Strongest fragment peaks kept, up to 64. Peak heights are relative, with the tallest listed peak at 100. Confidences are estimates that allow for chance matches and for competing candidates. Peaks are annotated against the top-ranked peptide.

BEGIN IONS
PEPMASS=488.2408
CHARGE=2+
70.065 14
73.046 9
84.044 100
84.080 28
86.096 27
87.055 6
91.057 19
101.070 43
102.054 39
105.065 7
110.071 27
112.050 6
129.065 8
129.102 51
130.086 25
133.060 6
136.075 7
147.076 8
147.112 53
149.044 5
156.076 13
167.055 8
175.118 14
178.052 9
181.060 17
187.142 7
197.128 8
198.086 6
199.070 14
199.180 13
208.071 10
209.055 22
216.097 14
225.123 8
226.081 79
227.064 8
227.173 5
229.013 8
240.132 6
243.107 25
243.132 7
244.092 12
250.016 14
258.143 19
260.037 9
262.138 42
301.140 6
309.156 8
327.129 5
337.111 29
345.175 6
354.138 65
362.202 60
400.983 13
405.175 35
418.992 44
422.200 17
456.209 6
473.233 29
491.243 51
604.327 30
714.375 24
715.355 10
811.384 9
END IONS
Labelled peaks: y1 147.11 | y3 362.20 | y4 491.24 | y5 604.33 | b2 244.09 | y1-H2O 129.10 | y1-NH3 130.09 | y2-NH3 258.14 | y3-NH3 345.18 | y4-H2O 473.23 | y6-H2O 714.38 | y6-NH3 715.36 | b2-H2O 226.08 | b2-NH3 227.06 | b3-H2O 354.14 | a1 102.05 | a2 216.10 | internal LE-H2O 225.12 | internal NQ 243.11 | internal LE 243.13 | immonium E-H2O 84.04 | immonium K-NH3 84.08 | immonium L/I 86.10 | immonium N 87.06 | immonium Q 101.07
Potential peptides:
1) ENQLESQK 99%
Modified residues: none; Theoretical neutral mass: 974.4669 Da; Error: +0.2 ppm; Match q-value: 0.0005; Precursor neutral mass: 974.467 Da; Order not shown by the fragments: E1-N2, S6-Q7

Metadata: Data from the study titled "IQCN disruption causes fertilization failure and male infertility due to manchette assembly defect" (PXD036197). The sample originates from Mus musculus. Conditions of this sample: strain: C57BL/6J; material: testis; time: 8 weeks of age; extract: calmodulin immunoprecipitation eluate. The protease here was trypsin. Instrument | Q Exactive HF. These are deconvoluted peaks, so an ion of higher charge, the precursor included, can appear at its 1+ m/z.